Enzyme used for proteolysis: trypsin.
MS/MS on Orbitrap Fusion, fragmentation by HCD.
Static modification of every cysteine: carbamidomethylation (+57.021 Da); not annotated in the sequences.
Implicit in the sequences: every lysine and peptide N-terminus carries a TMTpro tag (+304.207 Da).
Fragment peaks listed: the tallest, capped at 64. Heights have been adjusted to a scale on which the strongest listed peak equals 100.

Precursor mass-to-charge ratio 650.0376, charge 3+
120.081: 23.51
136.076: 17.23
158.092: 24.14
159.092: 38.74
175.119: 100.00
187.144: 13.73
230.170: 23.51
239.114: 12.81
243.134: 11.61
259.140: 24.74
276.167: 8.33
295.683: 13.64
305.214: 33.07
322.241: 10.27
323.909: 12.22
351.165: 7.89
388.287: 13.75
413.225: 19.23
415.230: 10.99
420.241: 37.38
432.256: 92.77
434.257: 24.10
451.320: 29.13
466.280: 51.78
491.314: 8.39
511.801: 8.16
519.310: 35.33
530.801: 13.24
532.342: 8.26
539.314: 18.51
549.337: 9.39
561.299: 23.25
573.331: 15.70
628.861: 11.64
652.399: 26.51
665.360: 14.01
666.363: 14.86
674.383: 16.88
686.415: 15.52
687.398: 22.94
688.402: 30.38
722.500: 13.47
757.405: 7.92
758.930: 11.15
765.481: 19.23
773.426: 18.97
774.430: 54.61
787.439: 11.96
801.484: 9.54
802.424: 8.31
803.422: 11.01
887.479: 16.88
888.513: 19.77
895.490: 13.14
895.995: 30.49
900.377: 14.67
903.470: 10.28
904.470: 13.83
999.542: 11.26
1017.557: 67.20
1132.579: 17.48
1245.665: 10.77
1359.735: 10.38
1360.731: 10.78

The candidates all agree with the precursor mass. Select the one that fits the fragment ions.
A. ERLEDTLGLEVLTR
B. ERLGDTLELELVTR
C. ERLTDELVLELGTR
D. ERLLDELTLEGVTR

The peptide is ERLLDELTLEGVTR (D).

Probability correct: 99%
Fragment matches:
m/z 158.092: y1-NH3
m/z 175.119: y1
m/z 243.134: internal EL
m/z 259.140: y2-NH3
m/z 276.167: y2
m/z 295.683: b2^2+
m/z 305.214: intact tag
m/z 415.230: y4-NH3
m/z 432.256: y4
m/z 434.257: b1
m/z 466.280: b5^2+
m/z 530.801: b6^2+
m/z 561.299: y5
m/z 573.331: b2-NH3
m/z 628.861: b8-H2O^2+
m/z 674.383: y6
m/z 686.415: b3-NH3
m/z 758.930: b10^2+
m/z 787.439: b11^2+
m/z 888.513: y8
m/z 999.542: y9-H2O
m/z 1017.557: y9
m/z 1132.579: y10
m/z 1245.665: y11
Likely also present: DVPAIEITHTFLER/3 at m/z 649.03, with b2 519.310, y5 665.360, b4 687.398, y6 802.424, y7 903.470